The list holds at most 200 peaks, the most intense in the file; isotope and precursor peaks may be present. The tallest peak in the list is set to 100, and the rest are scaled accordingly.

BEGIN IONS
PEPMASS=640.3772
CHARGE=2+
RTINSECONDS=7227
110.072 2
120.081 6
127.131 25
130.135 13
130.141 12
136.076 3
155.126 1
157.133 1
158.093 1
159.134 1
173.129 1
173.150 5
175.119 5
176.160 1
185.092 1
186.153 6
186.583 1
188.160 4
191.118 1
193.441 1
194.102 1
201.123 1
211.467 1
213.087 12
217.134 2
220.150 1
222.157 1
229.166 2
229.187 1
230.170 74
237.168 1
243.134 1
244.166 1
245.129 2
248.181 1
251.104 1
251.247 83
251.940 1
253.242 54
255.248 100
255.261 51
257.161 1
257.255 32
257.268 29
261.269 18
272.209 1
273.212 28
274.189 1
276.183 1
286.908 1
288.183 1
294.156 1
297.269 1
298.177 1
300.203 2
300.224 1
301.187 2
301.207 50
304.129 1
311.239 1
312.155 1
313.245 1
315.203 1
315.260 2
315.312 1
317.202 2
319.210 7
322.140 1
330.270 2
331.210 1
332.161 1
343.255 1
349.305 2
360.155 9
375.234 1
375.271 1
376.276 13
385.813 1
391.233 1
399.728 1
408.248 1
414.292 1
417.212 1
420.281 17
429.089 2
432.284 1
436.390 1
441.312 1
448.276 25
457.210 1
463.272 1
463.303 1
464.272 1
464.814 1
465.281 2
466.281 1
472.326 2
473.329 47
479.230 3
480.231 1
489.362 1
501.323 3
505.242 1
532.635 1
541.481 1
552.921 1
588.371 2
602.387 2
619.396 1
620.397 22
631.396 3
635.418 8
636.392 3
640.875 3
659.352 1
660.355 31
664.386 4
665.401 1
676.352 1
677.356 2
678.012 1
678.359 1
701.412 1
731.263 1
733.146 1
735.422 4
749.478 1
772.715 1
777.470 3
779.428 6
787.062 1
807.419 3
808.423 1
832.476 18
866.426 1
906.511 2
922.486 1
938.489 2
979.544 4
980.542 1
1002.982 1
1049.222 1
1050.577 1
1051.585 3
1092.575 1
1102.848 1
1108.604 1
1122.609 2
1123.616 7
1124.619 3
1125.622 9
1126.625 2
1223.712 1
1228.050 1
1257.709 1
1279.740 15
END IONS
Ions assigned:
ion	m/z
y1	376.28
y2	473.33
y3	620.40
y4	735.42
y5	832.48
y6	979.54
b1	301.21
b2	448.28
b4	660.36
b5	807.42
y3-18	602.39
a1	273.21
a2	420.28
a5	779.43
precursor	1279.74
int. FPD	360.16
int. PDFP	457.21
imm(F)	120.08
intact tag	230.17
tag reporter	127.13
tag reporter	130.14
tag reporter	130.14
b5+i	808.42
y6+i	980.54
Match: [TMT6plex]-AFPDFPK[TMT6plex] - 99%
Mods: a TMT 6/10/11-plex tag on the N-terminus and a TMT 6/10/11-plex tag on K7 | Theoretical neutral mass: 1278.7378 Da | Precursor error: +1.6 ppm | Explained intensity: 43% | Bonds covered: 6 of 6 | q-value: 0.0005 | Organism: Cyprinodon variegatus | Neutral mass: 1278.740 Da | Order not fixed by the main ion series: none

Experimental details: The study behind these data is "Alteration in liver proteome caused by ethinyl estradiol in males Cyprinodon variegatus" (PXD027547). The sample under study is from Cyprinodon variegatus. The sample: run type: fraction series; material: liver; sex: male; TMT mix: 5 ethinyl estradiol 100 ng/L pools and 5 solvent control (DMSO) pools; time: 7 days exposure. Digestion enzyme: trypsin. Measurements were performed with LTQ Orbitrap Elite as the instrument.